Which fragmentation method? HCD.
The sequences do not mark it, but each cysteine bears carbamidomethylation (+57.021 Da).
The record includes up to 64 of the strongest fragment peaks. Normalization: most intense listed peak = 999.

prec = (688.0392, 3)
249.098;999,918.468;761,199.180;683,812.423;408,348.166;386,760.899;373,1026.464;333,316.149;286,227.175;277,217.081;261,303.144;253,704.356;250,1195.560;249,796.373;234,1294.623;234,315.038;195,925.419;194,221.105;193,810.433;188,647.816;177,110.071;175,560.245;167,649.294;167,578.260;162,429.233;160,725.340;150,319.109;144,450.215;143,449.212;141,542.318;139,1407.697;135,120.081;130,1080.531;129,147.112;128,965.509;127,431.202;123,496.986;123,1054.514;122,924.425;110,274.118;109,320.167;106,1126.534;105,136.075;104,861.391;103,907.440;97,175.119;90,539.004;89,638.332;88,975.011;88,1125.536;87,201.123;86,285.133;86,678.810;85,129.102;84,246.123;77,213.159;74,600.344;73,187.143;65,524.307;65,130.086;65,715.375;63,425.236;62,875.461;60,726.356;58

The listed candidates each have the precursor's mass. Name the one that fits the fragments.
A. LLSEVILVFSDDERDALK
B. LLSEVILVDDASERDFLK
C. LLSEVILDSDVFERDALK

Answer: B
For the b and y ions, the match counts are 12 for A, 14 for B and 11 for C.

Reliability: 99%
Peak assignments: 147.112 (y1) | 965.509 (y8) | 1080.531 (y9) | 1195.560 (y10) | 1294.623 (y11) | 647.816 (y11²⁺) | 1407.697 (y12) | 704.356 (y12²⁺) | 760.899 (y13²⁺) | 810.433 (y14²⁺) | 918.468 (y16²⁺) | 975.011 (y17²⁺) | 227.175 (b2) | 542.318 (b5) | 129.102 (y1-H2O) | 130.086 (y1-NH3) | 425.236 (b4-H2O) | 524.307 (b5-H2O) | 199.180 (a2) | 316.149 (int(SEV)) | 429.233 (int(LSEV)) | 120.081 (Imm-F)